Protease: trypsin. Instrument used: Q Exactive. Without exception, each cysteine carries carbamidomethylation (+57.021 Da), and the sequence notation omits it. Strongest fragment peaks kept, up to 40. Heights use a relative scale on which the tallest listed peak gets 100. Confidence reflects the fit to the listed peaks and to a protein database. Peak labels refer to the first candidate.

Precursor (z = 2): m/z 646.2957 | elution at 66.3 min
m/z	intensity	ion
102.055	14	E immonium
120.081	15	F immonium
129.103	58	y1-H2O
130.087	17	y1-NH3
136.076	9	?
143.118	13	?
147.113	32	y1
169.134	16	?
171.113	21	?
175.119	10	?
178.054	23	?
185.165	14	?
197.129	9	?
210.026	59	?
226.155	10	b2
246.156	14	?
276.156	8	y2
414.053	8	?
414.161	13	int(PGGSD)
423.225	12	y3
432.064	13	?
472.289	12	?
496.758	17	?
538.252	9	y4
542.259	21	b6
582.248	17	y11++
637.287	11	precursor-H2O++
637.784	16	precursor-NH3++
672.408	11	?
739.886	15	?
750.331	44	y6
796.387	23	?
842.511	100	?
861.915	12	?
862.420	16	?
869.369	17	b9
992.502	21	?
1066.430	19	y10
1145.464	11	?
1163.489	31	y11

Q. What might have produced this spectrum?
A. KPGGSDPDDFEK, probability 99%

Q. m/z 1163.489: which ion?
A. That's y11 at m/z 1163.489, in other words the last 11 residues (PGGSDPDDFEK), charge 1+.

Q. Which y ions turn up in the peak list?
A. y1, y2, y3, y4, y6, y10 and y11.